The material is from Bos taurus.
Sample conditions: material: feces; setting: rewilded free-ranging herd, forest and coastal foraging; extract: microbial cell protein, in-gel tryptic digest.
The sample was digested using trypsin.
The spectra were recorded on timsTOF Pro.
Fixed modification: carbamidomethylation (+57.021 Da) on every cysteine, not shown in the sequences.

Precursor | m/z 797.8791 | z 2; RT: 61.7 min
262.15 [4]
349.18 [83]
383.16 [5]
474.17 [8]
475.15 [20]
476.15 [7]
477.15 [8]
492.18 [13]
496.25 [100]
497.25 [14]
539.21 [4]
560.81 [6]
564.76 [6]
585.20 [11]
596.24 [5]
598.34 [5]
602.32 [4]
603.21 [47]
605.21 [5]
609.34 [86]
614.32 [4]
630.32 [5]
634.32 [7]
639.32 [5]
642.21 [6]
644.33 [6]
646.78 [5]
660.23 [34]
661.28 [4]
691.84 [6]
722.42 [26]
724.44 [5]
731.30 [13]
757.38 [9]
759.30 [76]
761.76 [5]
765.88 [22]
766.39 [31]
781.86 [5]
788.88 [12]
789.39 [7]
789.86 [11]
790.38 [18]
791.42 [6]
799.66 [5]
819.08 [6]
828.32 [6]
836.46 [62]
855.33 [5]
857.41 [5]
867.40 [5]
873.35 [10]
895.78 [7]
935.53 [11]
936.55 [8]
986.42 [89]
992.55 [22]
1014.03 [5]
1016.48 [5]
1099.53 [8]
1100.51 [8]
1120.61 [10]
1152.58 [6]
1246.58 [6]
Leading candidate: [Gln->pyro-Glu]-QTDM[Oxidation]QGVNLLFSSR (0.99)
Mods: cyclisation to pyroglutamate on the N-terminus and oxidation on M4; Elemental formula: C67H107N19O24S; Calculated mass: 1593.7457 Da; Error: -1.3 ppm; Matched intensity: 78%; Bonds covered: 11 of 13; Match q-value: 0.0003; Stretches of unproven order: Q1-T2, S13-R14
Assignments: 262.15 is y2; 349.18 is y3; 496.25 is y4; 609.34 is y5; 722.42 is y6; 836.46 is y7; 935.53 is y8; 992.55 is y9; 1120.61 is y10; 560.81 is y10 2+; 634.32 is y11 2+; 691.84 is y12 2+; 475.15 is b4; 603.21 is b5; 660.23 is b6; 759.30 is b7; 873.35 is b8; 986.42 is b9; 1099.53 is b10; 1246.58 is b11; 539.21 is b5-CH4SO; 585.20 is b5-H2O; 596.24 is b6-CH4SO; 642.21 is b6-H2O; 855.33 is b8-H2O; 765.88 is precursor-CH4SO 2+; 788.88 is precursor-H2O 2+; 492.18 is internal-TDM[Oxidation]Q; 766.39 is precursor-CH4SO 2+ isotope